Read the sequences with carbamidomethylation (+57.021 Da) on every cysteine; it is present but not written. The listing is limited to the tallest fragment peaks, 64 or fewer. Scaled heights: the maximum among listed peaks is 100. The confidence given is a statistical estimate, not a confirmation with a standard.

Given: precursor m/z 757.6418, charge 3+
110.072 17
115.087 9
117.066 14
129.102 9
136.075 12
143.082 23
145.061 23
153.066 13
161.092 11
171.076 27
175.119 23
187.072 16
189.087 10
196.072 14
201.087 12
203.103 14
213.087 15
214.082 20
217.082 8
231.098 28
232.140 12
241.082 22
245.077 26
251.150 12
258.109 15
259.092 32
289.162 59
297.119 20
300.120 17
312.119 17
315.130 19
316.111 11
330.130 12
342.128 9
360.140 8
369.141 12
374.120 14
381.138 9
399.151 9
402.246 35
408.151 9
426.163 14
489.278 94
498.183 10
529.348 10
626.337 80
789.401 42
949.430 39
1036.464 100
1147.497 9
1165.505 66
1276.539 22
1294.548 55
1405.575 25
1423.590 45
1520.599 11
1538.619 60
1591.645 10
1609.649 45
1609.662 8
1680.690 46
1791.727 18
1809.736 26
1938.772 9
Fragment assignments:
175.119,y1 +R
232.140,y2 +G
289.162,y3 +G
402.246,y4 +L
489.278,y5 +S
626.337,y6 +H
789.401,y7 +Y
949.430,y8 +C
1036.464,y9 +S
1165.505,y10 +E
1294.548,y11 +E
1423.590,y12 +E
1538.619,y13 +D
1609.649,y14 +A
1680.690,y15 +A
1809.736,y16 +E
1938.772,y17 +E
145.061,b2 +GS
1147.497,y10-H2O
1276.539,y11-H2O
1405.575,y12-H2O
1520.599,y13-H2O
1591.645,y14-H2O
1791.727,y16-H2O
214.082,b3-H2O
315.130,b4-H2O
117.066,a2
115.087,internal AA-CO
143.082,internal AA
161.092,internal ST-CO
171.076,internal ST-H2O
187.072,internal AD
189.087,internal ST
201.087,internal EA
203.103,internal TE-CO
213.087,internal TE-H2O
217.082,internal ES
231.098,internal TE
241.082,internal EE-H2O
245.077,internal DE
258.109,internal AAD
259.092,internal EE
312.119,internal EEA-H2O
330.130,internal EEA
342.128,internal TEE-H2O
360.140,internal TEE
374.120,internal DEE
110.072,imm(H)
136.075,imm(Y)
Best candidate: GSSTEEAADEEESCYHSLGGR (99%)
Mods: only the fixed ones
Molecular formula: C89H135N27O41S
Calculated monoisotopic mass: 2269.9029 Da
Backbone bonds with an ion: 18 of 20

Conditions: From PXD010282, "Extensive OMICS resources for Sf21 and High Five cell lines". Species listed for the study: Spodoptera frugiperda and Trichoplusia ni. Sample details: strain: Sf21; material: cells; extract: tryptic peptides, high pH reversed-phase prefractionated; method: MaxQuant Andromeda peak list, HCD FTMS. Digested with trypsin. Note that fragments of known charge are reported as if singly charged.